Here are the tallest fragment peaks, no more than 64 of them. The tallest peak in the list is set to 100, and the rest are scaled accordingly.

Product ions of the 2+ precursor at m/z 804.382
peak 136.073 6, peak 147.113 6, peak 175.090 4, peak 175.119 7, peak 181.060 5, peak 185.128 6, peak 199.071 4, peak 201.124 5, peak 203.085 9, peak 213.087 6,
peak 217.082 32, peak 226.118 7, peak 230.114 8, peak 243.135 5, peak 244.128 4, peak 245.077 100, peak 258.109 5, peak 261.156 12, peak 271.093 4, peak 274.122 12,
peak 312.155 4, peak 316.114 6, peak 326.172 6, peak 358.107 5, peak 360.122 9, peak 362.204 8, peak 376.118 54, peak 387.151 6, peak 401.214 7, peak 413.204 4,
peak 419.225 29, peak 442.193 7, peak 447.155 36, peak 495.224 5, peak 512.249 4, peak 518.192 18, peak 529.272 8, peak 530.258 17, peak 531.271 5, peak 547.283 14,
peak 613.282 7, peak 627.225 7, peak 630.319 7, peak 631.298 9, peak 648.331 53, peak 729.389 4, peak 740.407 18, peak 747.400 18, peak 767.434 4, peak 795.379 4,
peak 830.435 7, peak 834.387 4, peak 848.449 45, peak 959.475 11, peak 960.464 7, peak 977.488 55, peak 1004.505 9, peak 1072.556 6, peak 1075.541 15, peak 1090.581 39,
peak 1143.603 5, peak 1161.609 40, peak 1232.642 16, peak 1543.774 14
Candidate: DEMAALETVTQGTNK [99%]
Molecular formula: C65H110N18O27S; Bond coverage: 13 of 14; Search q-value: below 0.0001; Neutral mass: 1606.749 Da; Stretches of unproven order: D1-E2
Peak assignments:
peak 136.073 6 "?", peak 147.113 6 "y1", peak 175.090 4 "MA-CO internal", peak 175.119 7 "?", peak 181.060 5 "?", peak 185.128 6 "AL internal", peak 199.071 4 "?", peak 201.124 5 "TV internal", peak 203.085 9 "MA internal", peak 213.087 6 "?",
peak 217.082 32 "a2", peak 226.118 7 "?", peak 230.114 8 "TQ internal", peak 243.135 5 "LE internal", peak 244.128 4 "y2-NH3", peak 245.077 100 "b2", peak 258.109 5 "?", peak 261.156 12 "y2", peak 271.093 4 "?", peak 274.122 12 "MAA internal",
peak 312.155 4 "?", peak 316.114 6 "?", peak 326.172 6 "?", peak 358.107 5 "b3-H2O", peak 360.122 9 "?", peak 362.204 8 "y3", peak 376.118 54 "b3", peak 387.151 6 "?", peak 401.214 7 "y4-H2O", peak 413.204 4 "?",
peak 419.225 29 "y4", peak 442.193 7 "?", peak 447.155 36 "b4", peak 495.224 5 "?", peak 512.249 4 "?", peak 518.192 18 "b5", peak 529.272 8 "y5-H2O", peak 530.258 17 "y5-NH3", peak 531.271 5 "?", peak 547.283 14 "y5",
peak 613.282 7 "?", peak 627.225 7 "?", peak 630.319 7 "y6-H2O", peak 631.298 9 "y6-NH3", peak 648.331 53 "y6", peak 729.389 4 "y7-H2O", peak 740.407 18 "?", peak 747.400 18 "y7", peak 767.434 4 "?", peak 795.379 4 "parent-H2O^2",
peak 830.435 7 "y8-H2O", peak 834.387 4 "?", peak 848.449 45 "y8", peak 959.475 11 "y9-H2O", peak 960.464 7 "y9-NH3", peak 977.488 55 "y9", peak 1004.505 9 "?", peak 1072.556 6 "y10-H2O", peak 1075.541 15 "?", peak 1090.581 39 "y10",
peak 1143.603 5 "y11-H2O", peak 1161.609 40 "y11", peak 1232.642 16 "y12", peak 1543.774 14 "?"

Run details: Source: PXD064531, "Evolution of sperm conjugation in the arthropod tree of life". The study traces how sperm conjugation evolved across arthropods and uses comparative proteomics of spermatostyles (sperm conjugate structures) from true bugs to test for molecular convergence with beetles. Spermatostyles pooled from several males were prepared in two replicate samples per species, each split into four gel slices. Recorded for this sample: organism: Cuerna striata; material: spermatostyles (pooled from several males); extract: SDS-PAGE gel slice, in-gel tryptic digest; fraction: gel slice 2. Protease: trypsin. The instrument was Orbitrap Fusion Lumos.